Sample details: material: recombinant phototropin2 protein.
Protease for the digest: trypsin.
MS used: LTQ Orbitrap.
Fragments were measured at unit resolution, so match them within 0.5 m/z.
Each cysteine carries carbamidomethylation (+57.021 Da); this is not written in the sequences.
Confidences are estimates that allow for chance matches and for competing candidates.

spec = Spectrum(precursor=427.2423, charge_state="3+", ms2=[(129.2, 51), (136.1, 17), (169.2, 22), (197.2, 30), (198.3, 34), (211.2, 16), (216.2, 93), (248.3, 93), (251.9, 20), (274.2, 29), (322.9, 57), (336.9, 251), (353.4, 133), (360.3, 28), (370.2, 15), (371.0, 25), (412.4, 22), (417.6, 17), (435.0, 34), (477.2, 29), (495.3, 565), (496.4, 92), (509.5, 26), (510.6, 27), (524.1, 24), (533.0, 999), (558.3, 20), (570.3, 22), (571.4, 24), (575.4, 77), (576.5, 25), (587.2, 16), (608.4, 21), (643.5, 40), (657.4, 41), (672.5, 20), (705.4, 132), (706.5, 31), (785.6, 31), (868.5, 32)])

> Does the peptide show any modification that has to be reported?
None.

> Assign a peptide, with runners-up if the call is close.
SKPVYPLPHNK (prob. 99%)

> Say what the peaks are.
533.0	y9^2
495.3	y4
336.9	b6^2
353.4	y6^2
705.4	y6
248.3	y4^2
216.2	b2
496.4	y4 13C
575.4	b5
129.2	y1-H2O
435.0	y7^2
868.5	y7
706.5	y6 13C
785.6	b7
477.2	y4-H2O
576.5	b5 13C
412.4	b4
608.4	y5
672.5	b6
136.1	imm Y